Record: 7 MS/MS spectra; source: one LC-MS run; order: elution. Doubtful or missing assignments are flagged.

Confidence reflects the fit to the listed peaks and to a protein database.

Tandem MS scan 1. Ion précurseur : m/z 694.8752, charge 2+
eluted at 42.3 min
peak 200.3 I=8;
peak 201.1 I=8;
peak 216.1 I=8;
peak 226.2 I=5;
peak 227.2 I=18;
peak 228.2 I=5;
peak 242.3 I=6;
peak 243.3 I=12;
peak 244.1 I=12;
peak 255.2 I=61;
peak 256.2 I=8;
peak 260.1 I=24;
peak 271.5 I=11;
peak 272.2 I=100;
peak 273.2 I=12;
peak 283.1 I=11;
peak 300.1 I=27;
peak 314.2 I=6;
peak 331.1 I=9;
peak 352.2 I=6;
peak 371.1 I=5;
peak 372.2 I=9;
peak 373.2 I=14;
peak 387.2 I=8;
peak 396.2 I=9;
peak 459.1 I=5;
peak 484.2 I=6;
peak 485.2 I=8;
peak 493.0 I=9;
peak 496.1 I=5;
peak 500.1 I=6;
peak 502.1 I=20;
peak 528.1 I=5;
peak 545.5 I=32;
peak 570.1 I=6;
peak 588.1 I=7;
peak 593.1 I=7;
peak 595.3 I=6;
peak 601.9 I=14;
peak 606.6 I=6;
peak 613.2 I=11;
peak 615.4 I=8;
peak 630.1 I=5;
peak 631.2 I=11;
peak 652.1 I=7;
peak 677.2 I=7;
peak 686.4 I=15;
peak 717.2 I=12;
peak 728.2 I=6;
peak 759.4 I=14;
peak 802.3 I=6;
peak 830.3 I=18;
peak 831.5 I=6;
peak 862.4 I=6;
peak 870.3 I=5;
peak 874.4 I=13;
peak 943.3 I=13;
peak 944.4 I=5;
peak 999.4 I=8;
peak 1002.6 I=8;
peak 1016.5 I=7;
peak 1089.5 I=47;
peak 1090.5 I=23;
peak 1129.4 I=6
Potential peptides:
1) WLSQDKEELLK (99%)
Backbone bonds with an ion: 8 of 10; Cleavage: one end was not made by the enzyme; Order taken from the database: L10-K11
Assignments: 260.1 [y_2], 373.2 [y_3], 631.2 [y_5], 759.4 [y_6], 874.4 [y_7], 1002.6 [y_8], 1089.5 [y_9], 545.5 [y_9++], 601.9 [y_10++], 300.1 [b_2], 387.2 [b_3], 630.1 [b_5], 1016.5 [b_8], 1129.4 [b_9], 484.2 [y_4-H2O], 485.2 [y_4-NH3], 870.3 [b_7-NH3], 999.4 [b_8-NH3], 272.2 [a_2], 502.1 [y_4 or y_8++], 1090.5 [y_9 M+1]

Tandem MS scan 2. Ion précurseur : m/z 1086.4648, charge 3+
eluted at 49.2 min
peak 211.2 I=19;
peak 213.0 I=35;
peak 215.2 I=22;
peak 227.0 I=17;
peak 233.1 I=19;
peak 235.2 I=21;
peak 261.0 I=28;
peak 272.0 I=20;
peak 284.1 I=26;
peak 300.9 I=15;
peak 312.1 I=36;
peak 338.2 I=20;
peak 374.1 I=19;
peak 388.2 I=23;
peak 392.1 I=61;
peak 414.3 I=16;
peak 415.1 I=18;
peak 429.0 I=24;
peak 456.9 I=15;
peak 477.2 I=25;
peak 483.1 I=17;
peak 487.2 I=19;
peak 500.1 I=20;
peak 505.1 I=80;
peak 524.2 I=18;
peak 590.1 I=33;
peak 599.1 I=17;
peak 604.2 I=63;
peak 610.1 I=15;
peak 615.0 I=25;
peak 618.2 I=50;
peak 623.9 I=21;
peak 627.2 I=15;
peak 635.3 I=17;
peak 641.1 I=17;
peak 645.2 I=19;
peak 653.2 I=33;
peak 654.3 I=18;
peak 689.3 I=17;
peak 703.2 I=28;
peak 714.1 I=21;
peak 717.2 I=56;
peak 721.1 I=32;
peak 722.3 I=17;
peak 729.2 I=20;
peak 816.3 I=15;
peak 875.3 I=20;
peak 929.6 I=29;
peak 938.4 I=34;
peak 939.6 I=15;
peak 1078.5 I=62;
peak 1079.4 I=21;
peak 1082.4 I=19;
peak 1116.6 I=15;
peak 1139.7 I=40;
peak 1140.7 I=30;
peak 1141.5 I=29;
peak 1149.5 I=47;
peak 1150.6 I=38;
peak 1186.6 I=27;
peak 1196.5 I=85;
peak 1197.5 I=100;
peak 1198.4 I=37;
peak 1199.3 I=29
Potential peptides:
1) DAEGNPHPEMAPDVVN(deam)NSWGGGSGLDEWYR (40%)
2) DAEGNPHPEMAPDVVNN(deam)SWGGGSGLDEWYR (35%)
3) DAEGNPHPEMAPDVVNNSWGGGSGLDEWYR selected as M+1 (5%)
4) anything else (20%)
Assignments (best match): 338.2 [y_2], 524.2 [y_3], 653.2 [y_4], 1082.4 [y_9], 1139.7 [y_10], 1196.5 [y_11], 487.2 [b_5], 721.1 [b_7], 1078.5 [b_10], 1149.5 [b_11], 623.9 [b_12++], 635.3 [y_4-H2O], 703.2 [b_7-H2O], 938.4 [y_7 or b_18++], 654.3 [y_4 M+1], 1079.4 [b_10 M+1], 1140.7 [y_10 M+1], 1150.6 [b_11 M+1]

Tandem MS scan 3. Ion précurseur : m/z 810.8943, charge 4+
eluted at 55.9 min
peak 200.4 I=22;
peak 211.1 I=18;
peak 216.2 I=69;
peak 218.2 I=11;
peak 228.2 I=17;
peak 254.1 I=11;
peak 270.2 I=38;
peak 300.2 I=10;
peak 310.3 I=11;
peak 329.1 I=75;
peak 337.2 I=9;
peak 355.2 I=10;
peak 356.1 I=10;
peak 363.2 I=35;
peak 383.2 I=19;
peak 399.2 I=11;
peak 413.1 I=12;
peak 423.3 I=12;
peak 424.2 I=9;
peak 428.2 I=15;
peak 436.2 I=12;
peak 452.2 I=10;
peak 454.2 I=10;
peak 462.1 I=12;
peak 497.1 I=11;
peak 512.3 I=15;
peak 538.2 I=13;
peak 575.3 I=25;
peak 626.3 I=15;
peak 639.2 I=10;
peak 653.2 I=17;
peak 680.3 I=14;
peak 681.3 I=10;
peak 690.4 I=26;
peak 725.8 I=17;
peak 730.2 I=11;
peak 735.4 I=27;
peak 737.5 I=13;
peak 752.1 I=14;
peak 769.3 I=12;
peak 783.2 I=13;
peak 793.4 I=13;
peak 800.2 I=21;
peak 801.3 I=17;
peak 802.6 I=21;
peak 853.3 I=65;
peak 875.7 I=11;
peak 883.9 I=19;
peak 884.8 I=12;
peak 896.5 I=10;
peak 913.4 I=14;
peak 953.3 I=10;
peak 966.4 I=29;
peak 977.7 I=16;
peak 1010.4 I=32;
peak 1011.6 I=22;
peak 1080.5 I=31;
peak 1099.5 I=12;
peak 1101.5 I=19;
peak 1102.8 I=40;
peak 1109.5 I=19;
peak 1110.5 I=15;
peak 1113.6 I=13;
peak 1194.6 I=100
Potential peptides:
1) LPVMSVQFHPEAHPGPAESEWIFDDYLK selected as M+1 (90%)
Backbone bonds with an ion: 9 of 27; Order taken from the database: L1-P2, M4-H13, P14-E20, Y26-K28
Assignments: 423.3 [y_3], 538.2 [y_4], 653.2 [y_5], 800.2 [y_6], 913.4 [y_7], 1099.5 [y_8], 883.9 [y_15++], 977.7 [y_25+++], 1010.4 [y_26+++], 211.1 [b_2], 310.3 [b_3], 737.5 [b_13++ or b_7-H2O]

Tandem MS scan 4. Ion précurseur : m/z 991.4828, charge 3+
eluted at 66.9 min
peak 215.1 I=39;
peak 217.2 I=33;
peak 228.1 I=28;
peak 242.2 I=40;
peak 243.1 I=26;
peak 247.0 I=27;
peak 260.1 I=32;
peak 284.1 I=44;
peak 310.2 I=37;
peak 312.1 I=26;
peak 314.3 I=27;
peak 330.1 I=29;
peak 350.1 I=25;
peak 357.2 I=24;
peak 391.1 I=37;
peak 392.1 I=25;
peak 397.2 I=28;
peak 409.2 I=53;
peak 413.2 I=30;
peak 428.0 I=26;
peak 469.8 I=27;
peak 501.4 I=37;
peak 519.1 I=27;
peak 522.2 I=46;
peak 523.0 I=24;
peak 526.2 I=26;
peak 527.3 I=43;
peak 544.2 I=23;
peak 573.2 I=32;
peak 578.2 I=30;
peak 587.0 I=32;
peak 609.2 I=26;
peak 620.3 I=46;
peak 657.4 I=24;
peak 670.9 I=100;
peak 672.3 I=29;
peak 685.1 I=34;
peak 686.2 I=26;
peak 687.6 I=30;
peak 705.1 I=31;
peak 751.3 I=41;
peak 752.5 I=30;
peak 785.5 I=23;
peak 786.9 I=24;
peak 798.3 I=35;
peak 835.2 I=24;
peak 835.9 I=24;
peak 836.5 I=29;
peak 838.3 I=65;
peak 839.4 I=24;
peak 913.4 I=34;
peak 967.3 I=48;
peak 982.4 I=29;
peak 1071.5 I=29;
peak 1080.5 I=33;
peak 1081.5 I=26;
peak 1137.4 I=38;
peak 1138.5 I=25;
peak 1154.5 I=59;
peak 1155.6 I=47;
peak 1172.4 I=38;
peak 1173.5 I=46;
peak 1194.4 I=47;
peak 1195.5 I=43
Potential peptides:
1) N(deam)GHVIYLDSATWYLSGGGLESMTQMIK (95%)
Backbone bonds with an ion: 17 of 26; Order taken from the database: N1-V4, S9-A10, W12-G16, I26-K27
Assignments: 260.1 [y_2], 391.1 [y_3], 519.1 [y_4], 620.3 [y_5], 751.3 [y_6], 838.3 [y_7], 967.3 [y_8], 1080.5 [y_9], 1137.4 [y_10], 1194.4 [y_11], 409.2 [b_4], 522.2 [b_5], 685.1 [b_6], 798.3 [b_7], 913.4 [b_8], 1071.5 [b_10], 1172.4 [b_11], 587.0 [b_11++], 982.4 [b_9-H2O], 1154.5 [b_11-H2O], 839.4 [y_7 M+1], 1081.5 [y_9 M+1], 1138.5 [y_10 M+1], 1155.6 [b_11-H2O M+1], 1195.5 [y_11 M+1]

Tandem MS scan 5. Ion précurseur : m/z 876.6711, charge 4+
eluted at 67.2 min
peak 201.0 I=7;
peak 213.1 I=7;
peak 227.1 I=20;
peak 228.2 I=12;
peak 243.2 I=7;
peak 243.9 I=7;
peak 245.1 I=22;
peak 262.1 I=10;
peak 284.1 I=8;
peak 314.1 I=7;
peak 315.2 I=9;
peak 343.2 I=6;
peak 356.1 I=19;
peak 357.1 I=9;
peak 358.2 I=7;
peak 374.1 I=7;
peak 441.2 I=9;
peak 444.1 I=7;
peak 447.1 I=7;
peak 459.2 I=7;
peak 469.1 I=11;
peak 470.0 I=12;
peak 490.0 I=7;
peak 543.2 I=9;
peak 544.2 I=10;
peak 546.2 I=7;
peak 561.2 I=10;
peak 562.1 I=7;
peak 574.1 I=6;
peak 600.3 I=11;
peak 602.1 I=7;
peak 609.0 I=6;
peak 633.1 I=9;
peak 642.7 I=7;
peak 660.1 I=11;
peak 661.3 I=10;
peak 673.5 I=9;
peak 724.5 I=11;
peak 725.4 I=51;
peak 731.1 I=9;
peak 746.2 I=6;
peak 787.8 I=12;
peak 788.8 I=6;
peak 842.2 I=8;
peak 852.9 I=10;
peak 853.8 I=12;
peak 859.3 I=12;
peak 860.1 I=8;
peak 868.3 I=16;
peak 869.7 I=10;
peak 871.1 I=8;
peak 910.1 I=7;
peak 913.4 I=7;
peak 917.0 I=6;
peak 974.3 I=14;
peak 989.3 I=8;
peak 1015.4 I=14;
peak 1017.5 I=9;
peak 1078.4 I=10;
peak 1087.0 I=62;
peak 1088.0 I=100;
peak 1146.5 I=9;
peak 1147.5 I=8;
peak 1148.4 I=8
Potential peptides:
1) DAINM(ox)VEAGADEVPEEIMLEAIMFGHEEIKR selected as M+1 (20%)
2) DAINM(ox)VEAGADEVPEEIMLEAIMFGHEEIKR(cit) (10%)
3) anything else (70%)
Deamidation and a 13C precursor both add about 1 Da.
Assignments (best match): 868.3 [y_7], 1015.4 [y_8], 1146.5 [y_9], 561.2 [b_5], 660.1 [b_6], 1087.0 [b_20++ or y_18++]

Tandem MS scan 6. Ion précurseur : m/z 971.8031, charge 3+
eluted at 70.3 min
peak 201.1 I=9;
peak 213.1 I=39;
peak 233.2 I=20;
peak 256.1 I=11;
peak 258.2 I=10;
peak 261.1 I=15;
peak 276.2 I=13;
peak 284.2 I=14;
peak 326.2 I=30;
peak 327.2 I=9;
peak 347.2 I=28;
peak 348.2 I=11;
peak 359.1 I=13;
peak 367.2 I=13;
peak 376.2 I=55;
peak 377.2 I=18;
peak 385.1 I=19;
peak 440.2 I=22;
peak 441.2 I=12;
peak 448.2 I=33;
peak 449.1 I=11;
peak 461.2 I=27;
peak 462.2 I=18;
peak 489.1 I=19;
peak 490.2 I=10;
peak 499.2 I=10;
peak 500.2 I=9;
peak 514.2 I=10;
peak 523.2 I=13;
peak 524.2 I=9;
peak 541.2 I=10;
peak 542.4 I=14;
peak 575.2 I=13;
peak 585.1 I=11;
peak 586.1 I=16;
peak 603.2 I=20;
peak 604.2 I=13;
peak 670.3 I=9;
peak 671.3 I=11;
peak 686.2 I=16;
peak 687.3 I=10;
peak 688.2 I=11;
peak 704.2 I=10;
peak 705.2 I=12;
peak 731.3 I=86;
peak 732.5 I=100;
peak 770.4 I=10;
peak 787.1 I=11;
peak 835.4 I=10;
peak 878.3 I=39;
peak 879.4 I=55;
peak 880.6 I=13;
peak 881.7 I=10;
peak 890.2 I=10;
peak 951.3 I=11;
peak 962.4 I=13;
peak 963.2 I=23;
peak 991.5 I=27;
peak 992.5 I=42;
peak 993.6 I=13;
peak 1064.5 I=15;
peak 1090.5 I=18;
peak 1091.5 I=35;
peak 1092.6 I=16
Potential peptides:
1) IDFIEN(deam)GEEQAERIYIGLASC(cam)LDEK (20%)
2) IDFIENGEEQ(deam)AERIYIGLASC(cam)LDEK (5%)
3) IDFIENGEEQAERIYIGLASC(cam)LDEK selected as M+1 (5%)
4) anything else (70%)
Assignments (best match): 276.2 [y_2], 992.5 [y_9], 1091.5 [y_19++], 376.2 [b_3], 489.1 [b_4], 258.2 [y_2-H2O], 201.1 [a_2], 377.2 [b_3 M+1], 993.6 [y_9 M+1]

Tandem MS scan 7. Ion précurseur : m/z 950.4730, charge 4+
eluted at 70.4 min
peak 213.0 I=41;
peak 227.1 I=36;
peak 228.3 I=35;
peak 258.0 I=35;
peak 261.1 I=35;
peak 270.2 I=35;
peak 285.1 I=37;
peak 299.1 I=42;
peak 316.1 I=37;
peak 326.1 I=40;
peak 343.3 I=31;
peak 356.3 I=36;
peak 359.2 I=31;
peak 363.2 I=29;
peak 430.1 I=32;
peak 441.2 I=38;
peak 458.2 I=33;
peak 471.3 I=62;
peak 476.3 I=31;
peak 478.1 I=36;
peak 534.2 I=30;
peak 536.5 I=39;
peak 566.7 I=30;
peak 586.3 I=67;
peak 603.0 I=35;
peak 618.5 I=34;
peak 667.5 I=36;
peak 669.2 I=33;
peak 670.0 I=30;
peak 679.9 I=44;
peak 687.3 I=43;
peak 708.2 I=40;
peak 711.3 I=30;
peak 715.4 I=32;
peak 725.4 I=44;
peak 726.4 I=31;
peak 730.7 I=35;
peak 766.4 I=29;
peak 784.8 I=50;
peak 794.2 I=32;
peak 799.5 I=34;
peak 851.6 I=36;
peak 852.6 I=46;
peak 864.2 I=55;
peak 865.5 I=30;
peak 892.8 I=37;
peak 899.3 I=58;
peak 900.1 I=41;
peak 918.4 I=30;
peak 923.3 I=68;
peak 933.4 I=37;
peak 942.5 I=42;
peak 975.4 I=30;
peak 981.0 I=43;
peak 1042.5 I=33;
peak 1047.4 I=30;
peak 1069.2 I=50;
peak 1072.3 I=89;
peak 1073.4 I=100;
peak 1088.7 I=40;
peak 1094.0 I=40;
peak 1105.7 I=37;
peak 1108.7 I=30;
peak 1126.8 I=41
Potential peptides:
1) YPDNIYPNMETLEELTDRLMGGLAKVNQAYPNK selected as M+1 (30%)
2) anything else (70%)
Assignments: 933.4 [y_8], 566.7 [y_10++], 766.4 [b_6], 261.1 [y_2 or b_2]

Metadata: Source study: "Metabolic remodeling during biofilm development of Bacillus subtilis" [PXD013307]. Source species: Bacillus subtilis subsp. subtilis NCIB 3610 = ATCC 6051 = DSM 10. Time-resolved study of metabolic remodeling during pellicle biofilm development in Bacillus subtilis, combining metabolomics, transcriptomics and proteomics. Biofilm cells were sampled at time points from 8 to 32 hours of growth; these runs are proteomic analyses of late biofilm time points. Experimental condition: strain: NCIB 3610; material: pellicle biofilm cells; time: 32 h. The sample was digested using trypsin. The technique used to fragment the peptides was HCD. Fragment tolerance: 0.5 m/z.